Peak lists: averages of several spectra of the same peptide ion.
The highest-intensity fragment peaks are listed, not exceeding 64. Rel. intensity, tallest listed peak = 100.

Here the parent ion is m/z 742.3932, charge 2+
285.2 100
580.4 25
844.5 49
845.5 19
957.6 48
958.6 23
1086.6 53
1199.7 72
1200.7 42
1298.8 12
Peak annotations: {"580.4": "y5", "844.5": "y7", "957.6": "y8", "1086.6": "y9", "1199.7": "y10", "1298.8": "y11", "285.2": "b3", "845.5": "y7+i", "958.6": "y8+i", "1200.7": "y10+i"}
Suggested sequence: NAVLELTYNYGVK [secure]
Elemental formula: C68H106N16O21
Backbone bonds with an ion: 6 of 12
Order not fixed by the main ion series: N1-A2, T7-Y8, N9-K13

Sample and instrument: The sample was prepared from Zea mays. Fragmentation | HCD. Expect fragment mass errors of up to 0.5 m/z.